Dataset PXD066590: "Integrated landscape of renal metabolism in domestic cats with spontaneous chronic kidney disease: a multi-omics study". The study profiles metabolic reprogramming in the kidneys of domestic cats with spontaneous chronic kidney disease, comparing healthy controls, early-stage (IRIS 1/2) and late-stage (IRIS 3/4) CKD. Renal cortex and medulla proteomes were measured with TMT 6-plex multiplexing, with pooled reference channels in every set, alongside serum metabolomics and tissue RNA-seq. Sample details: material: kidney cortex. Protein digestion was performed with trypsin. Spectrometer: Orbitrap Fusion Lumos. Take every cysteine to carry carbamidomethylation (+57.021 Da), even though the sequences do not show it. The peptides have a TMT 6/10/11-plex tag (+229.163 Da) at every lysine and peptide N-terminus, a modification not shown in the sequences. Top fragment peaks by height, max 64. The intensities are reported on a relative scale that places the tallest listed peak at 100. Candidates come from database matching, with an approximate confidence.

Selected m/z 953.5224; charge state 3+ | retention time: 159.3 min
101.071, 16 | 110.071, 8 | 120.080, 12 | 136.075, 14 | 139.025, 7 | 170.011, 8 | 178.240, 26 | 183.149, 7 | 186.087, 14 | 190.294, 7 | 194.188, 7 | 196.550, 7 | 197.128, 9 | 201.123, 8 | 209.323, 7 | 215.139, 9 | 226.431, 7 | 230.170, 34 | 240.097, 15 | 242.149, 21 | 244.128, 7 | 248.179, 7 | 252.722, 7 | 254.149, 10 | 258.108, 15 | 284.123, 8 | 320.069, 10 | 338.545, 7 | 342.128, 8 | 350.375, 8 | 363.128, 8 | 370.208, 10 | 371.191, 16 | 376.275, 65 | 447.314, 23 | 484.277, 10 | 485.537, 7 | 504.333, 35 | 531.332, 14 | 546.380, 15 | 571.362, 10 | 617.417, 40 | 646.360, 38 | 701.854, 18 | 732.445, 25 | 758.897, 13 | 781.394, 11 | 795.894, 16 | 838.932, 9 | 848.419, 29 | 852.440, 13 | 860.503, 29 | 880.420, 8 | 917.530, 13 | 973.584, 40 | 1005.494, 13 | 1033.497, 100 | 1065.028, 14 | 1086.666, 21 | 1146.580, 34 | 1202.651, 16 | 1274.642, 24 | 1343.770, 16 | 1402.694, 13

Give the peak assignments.
376.275 [y_1], 504.333 [y_2], 617.417 [y_3], 732.445 [y_4], 860.503 [y_5], 973.584 [y_6], 1086.666 [y_7], 1343.770 [y_9], 531.332 [b_3], 646.360 [b_4], 848.419 [b_6], 1033.497 [b_8], 1146.580 [b_9], 1274.642 [b_10], 1402.694 [b_11], 186.087 [internal-GQ], 197.128 [internal-TL-H2O], 215.139 [internal-TL], 240.097 [internal-QE-H2O], 242.149 [internal-QI], 258.108 [internal-QE], 370.208 [internal-QIQ], 371.191 [internal-LQE], 484.277 [internal-LQEI], 101.071 [imm Q], 230.170 [intact tag]

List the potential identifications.
STLDSDGQIQQLQEILQDLQK (secure, 99%)

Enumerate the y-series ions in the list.
y1, y2, y3, y4, y5, y6, y7 and y9.

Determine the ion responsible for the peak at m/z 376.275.
Peak m/z 376.275 -> y_1: the last residue (K), charge 1+.

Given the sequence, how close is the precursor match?
With a calculated m/z of 953.5219, the error comes to +0.5 ppm.

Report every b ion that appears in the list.
b3, b4, b6, b8, b9, b10 and b11.